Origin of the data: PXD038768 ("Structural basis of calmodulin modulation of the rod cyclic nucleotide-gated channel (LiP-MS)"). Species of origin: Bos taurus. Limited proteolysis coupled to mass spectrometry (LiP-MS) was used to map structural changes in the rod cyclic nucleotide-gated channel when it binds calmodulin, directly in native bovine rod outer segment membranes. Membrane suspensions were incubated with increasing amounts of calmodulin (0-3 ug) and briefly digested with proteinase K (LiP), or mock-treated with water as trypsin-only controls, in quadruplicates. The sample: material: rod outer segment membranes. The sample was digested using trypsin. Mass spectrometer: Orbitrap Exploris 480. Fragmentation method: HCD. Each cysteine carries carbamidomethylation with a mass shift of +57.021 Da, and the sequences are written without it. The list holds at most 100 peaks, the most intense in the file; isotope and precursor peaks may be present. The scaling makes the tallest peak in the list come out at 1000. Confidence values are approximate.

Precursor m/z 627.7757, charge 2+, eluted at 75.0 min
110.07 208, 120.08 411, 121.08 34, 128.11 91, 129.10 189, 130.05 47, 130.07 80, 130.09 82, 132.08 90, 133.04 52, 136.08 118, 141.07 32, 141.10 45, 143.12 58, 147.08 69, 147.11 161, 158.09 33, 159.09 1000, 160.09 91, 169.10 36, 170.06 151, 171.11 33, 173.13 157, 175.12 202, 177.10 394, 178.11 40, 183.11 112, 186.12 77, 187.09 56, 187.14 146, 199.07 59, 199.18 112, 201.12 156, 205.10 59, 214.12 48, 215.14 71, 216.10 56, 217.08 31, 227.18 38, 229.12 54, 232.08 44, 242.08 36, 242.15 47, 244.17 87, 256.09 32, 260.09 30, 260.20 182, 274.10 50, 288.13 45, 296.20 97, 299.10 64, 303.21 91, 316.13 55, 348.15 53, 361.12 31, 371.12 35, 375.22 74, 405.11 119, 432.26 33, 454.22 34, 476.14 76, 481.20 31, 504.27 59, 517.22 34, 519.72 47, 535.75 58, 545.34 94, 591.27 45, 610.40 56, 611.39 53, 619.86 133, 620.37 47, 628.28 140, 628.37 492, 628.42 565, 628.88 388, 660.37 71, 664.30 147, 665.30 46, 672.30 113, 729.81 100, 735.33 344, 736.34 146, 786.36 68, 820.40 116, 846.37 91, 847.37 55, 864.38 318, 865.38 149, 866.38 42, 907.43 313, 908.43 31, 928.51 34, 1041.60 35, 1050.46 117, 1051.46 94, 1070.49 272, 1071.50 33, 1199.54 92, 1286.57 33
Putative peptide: GFWEACEDLK
Estimated probability: 99%
Chemical formula: C56H79N13O18S; Theoretical neutral mass: 1253.5387 Da; Precursor mass error: -1.5 ppm; Intensity explained: 41%; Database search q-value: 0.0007; Protein match: Regulator of G-protein signaling 9 (RGS9, O46469); Location: 327-336; Cleavage: one end was not made by the enzyme; Stretches of unproven order: G1-F2
Explained peaks: 147.11 = y1 | 260.20 = y2 | 375.22 = y3 | 504.27 = y4 | 664.30 = y5 | 735.33 = y6 | 864.38 = y7 | 1050.46 = y8 | 205.10 = b2 | 129.10 = y1-H2O | 130.09 = y1-NH3 | 846.37 = y7-H2O | 517.22 = y8-NH3++ | 187.09 = b2-H2O | 177.10 = a2 | 361.12 = int(EAC) | 405.11 = int(CED) | 476.14 = int(ACED) | 120.08 = immonium F | 133.04 = immonium C(cam) | 159.09 = immonium W | 121.08 = immonium F iso1 | 160.09 = immonium W iso1 | 178.11 = a2 iso1 | 665.30 = y5 iso1 | 736.34 = y6 iso1 | 847.37 = y7-H2O iso1 | 865.38 = y7 iso1 | 866.38 = y7 iso2 | 1051.46 = y8 iso1